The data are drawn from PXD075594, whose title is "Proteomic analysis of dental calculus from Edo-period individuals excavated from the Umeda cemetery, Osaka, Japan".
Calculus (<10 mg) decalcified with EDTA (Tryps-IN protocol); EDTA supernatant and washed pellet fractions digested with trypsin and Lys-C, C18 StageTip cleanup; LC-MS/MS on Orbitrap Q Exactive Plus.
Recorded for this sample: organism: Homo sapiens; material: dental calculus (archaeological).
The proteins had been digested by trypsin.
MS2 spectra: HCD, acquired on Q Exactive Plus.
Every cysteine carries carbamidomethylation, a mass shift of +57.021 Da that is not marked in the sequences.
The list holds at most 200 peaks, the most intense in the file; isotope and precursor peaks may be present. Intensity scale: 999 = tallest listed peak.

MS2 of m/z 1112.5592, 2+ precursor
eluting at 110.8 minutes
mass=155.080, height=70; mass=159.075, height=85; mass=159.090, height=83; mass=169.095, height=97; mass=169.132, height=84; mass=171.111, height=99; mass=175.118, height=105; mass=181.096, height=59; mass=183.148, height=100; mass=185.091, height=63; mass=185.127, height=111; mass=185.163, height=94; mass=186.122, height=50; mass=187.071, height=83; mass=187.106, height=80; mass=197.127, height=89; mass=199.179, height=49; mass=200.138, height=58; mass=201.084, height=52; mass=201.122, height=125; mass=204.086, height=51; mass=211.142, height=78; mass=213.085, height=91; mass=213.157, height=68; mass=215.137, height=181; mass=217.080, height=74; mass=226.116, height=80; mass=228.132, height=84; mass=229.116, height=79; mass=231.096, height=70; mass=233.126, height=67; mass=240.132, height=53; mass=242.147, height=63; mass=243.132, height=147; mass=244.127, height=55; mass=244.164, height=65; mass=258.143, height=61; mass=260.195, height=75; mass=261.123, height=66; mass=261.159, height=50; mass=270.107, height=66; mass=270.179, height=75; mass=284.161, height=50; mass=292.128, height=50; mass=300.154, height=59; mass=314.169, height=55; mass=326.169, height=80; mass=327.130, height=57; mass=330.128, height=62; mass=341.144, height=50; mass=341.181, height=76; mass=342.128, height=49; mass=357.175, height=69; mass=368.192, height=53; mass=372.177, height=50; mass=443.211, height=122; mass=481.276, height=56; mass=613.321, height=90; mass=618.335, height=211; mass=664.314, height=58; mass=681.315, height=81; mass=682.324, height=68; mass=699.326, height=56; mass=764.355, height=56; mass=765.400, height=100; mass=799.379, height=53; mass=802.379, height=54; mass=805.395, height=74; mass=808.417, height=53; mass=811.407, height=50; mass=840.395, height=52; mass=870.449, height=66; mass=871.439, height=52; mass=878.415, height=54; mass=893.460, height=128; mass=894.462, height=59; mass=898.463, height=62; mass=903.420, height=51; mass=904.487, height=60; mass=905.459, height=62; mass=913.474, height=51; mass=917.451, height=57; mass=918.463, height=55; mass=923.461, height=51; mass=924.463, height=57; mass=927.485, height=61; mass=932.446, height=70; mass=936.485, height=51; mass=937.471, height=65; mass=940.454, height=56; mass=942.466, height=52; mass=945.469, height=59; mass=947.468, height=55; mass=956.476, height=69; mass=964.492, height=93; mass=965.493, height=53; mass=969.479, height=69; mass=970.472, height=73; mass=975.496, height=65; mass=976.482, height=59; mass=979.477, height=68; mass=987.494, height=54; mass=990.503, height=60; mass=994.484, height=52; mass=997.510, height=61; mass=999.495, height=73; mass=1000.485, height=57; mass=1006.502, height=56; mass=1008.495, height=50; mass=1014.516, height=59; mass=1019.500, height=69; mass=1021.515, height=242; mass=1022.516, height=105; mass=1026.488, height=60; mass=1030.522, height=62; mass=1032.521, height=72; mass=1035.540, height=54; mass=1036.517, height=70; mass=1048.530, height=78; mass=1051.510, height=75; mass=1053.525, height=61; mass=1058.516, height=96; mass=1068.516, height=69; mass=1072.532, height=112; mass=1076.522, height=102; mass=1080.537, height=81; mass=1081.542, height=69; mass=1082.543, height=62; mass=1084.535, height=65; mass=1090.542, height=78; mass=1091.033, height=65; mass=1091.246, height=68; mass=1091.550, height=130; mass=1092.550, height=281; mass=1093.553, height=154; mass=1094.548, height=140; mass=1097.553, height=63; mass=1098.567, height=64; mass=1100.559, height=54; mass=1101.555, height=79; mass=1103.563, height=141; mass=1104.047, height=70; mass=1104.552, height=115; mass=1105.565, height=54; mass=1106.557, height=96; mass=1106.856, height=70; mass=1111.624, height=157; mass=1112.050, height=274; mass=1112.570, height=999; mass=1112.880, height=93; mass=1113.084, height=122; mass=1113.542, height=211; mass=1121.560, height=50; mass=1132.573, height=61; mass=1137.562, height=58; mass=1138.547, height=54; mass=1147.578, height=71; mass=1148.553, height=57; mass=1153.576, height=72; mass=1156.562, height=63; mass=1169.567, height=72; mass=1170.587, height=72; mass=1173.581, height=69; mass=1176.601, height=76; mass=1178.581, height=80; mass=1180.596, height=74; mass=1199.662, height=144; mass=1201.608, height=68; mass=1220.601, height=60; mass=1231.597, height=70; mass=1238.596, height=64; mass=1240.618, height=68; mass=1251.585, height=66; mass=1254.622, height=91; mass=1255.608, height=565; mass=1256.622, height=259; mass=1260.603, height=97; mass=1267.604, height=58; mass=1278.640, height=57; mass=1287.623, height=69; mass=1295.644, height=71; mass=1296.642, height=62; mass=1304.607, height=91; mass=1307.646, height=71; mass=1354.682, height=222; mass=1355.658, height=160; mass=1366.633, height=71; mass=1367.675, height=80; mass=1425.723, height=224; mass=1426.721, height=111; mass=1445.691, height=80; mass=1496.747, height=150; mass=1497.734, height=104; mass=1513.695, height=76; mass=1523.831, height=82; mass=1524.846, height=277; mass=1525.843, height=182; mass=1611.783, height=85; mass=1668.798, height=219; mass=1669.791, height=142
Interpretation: IEEALGDAAVYAGAGAFPRFQA
Est. probability: 99%
Modifications: none; Molecular formula: C101H150N26O31; Neutral mass: 2223.104 Da; Order taken from the database: I1-E2, G15-A16, P18-A22
Assignments:
m/z 618.335: y(5)
m/z 765.400: y(6)
m/z 893.460: y(8)
m/z 964.492: y(9)
m/z 1021.515: y(10)
m/z 1092.550: y(11)
m/z 1255.608: y(12)
m/z 1354.682: y(13)
m/z 1425.723: y(14)
m/z 1496.747: y(15)
m/z 1611.783: y(16)
m/z 1668.798: y(17)
m/z 243.132: b(2)
m/z 372.177: b(3)
m/z 443.211: b(4)
m/z 613.321: b(6)
m/z 799.379: b(8)
m/z 969.479: b(10)
m/z 1260.603: b(13)
m/z 201.084: y(2)-17
m/z 947.468: y(9)-17
m/z 1238.596: y(12)-17
m/z 215.137: a(2)
m/z 1104.047: precursor-17^2
m/z 242.147: int ALG
m/z 292.128: int YAG
m/z 314.169: int EAL
m/z 330.128: int EEA
m/z 357.175: int ALGD
m/z 894.462: y(8) M+1
m/z 965.493: y(9) M+1
m/z 1022.516: y(10) M+1
m/z 1093.553: y(11) M+1
m/z 1094.548: y(11) M+2
m/z 1104.552: precursor-17^2 M+1
m/z 1426.721: y(14) M+1
m/z 1669.791: y(17) M+1